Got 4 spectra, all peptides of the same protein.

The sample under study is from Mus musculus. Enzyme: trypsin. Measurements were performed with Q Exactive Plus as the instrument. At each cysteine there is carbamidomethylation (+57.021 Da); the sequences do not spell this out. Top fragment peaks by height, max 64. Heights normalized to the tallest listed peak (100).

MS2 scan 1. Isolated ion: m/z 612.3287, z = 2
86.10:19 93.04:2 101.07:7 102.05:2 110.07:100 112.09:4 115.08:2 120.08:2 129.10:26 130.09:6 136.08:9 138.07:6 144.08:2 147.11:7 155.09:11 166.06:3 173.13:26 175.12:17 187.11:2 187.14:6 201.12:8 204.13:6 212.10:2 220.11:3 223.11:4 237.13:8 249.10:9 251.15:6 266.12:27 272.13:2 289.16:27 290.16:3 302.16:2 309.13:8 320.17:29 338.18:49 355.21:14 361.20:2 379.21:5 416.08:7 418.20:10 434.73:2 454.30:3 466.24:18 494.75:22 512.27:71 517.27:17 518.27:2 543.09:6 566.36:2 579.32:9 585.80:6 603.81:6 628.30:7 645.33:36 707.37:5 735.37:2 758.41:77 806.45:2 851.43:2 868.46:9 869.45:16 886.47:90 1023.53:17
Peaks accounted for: y1 (175.12) | y2 (289.16) | y3 (418.20) | y4 (517.27) | y5 (645.33) | y6 (758.41) | y7 (886.47) | y8 (1023.53) | y8²⁺ (512.27) | b2 (201.12) | b3 (338.18) | b4 (466.24) | b5 (579.32) | b6 (707.37) | b7 (806.45) | y2-NH3 (272.13) | y5-NH3 (628.30) | y7-H2O (868.46) | y7-NH3 (869.45) | y7-H2O²⁺ (434.73) | b3-H2O (320.17) | a2 (173.13) | prec-NH3²⁺ (603.81) | internal LH (251.15) | internal HQ (266.12) | internal LHQ (379.21) | immonium L/I (86.10) | immonium Q (101.07) | immonium E (102.05) | immonium H (110.07) | immonium R-NH3 (112.09)
Likeliest peptide: SLHQLQVENR, confident

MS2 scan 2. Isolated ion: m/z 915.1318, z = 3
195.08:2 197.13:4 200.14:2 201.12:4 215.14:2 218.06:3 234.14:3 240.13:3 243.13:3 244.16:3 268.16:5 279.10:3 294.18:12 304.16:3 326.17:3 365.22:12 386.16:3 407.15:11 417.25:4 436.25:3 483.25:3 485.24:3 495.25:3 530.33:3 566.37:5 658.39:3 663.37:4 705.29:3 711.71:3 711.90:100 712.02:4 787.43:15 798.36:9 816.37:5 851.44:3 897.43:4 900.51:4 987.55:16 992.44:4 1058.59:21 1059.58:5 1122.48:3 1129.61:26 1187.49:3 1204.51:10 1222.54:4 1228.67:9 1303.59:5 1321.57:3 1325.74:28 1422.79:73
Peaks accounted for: y2 (304.16) | y3 (417.25) | y4 (530.33) | y5 (658.39) | y6 (787.43) | y7 (900.51) | y8 (987.55) | y9 (1058.59) | y10 (1129.61) | y11 (1228.67) | y12 (1325.74) | y12²⁺ (663.37) | y13 (1422.79) | y13²⁺ (711.90) | b2 (279.10) | b3 (407.15) | b6 (705.29) | b9 (992.44) | b11 (1222.54) | b12 (1321.57) | b11-H2O (1204.51) | b12-H2O (1303.59) | internal VP (197.13) | internal SL (201.12) | internal LE-CO (215.14) | internal LE (243.13) | internal PVA (268.16) | internal VPP (294.18) | internal PPVA (365.22) | internal PSNS (386.16) | internal PPVAA (436.25)
Likeliest peptide: YDQPSNSSLETVPPVAASIEQLLER, confident

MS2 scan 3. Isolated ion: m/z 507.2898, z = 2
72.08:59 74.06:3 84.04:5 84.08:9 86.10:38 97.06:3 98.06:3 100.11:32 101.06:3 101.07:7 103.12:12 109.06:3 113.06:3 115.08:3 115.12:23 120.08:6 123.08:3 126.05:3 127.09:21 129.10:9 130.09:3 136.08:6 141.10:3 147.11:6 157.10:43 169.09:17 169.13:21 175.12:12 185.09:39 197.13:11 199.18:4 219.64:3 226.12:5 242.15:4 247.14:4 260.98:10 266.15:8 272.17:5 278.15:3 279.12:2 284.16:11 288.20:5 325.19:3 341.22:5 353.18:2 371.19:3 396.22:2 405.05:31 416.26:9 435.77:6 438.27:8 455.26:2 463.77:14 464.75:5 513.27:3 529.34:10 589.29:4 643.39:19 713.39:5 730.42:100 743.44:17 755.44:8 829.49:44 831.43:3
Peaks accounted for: y1 (175.12) | y2 (288.20) | y3 (416.26) | y4 (529.34) | y5 (643.39) | y6 (730.42) | y7 (829.49) | y8²⁺ (463.77) | b2 (185.09) | b3 (284.16) | b4 (371.19) | y6-NH3 (713.39) | y8-NH3²⁺ (455.26) | b3-H2O (266.15) | b4-H2O (353.18) | a2 (157.10) | internal PV-CO (169.13) | internal PV (197.13) | internal LQ (242.15) | immonium V (72.08) | immonium Q-NH3 (84.04) | immonium L/I (86.10) | immonium Q (101.07)
Likeliest peptide: SPVSNLQLR, confident

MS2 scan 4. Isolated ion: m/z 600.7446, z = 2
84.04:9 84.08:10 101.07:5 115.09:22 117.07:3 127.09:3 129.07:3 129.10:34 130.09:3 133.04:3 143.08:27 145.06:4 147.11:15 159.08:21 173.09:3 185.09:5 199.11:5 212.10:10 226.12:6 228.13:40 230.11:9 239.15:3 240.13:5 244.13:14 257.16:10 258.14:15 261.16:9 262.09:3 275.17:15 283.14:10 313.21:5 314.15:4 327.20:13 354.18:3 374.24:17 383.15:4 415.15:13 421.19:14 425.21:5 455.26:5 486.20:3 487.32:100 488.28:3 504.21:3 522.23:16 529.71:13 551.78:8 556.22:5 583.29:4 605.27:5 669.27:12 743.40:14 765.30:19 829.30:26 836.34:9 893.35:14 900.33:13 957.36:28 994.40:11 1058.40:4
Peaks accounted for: y1 (147.11) | y2 (261.16) | y3 (421.19) | y4 (522.23) | y5 (669.27) | y6 (829.30) | y6²⁺ (415.15) | y7 (900.33) | y8 (957.36) | y9 (1058.40) | y9²⁺ (529.71) | b2 (143.08) | b3 (244.13) | y1-H2O (129.10) | y1-NH3 (130.09) | y5-CH4SO (605.27) | y6-CH4SO (765.30) | y6-CH4SO²⁺ (383.15) | y7-CH4SO (836.34) | y9-CH4SO (994.40) | y10-H2O²⁺ (556.22) | b3-H2O (226.12) | b4-H2O (283.14) | b5-H2O (354.18) | a2 (115.09) | internal ATG-H2O (212.10) | internal ATG (230.11) | immonium K-NH3 (84.08) | immonium C(cam) (133.04)
Likeliest peptide: AATGACM(ox)TCNK, confident

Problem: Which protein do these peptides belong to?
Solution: Protein AF-10 (Mllt10, O54826).

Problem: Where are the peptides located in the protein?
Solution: AATGACMTCNK (149-159), SPVSNLQLR (691-699), YDQPSNSSLETVPPVAASIEQLLER (700-724), SLHQLQVENR (748-757).

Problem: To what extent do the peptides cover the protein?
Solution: 5% of the sequence (55 out of 1068 residues).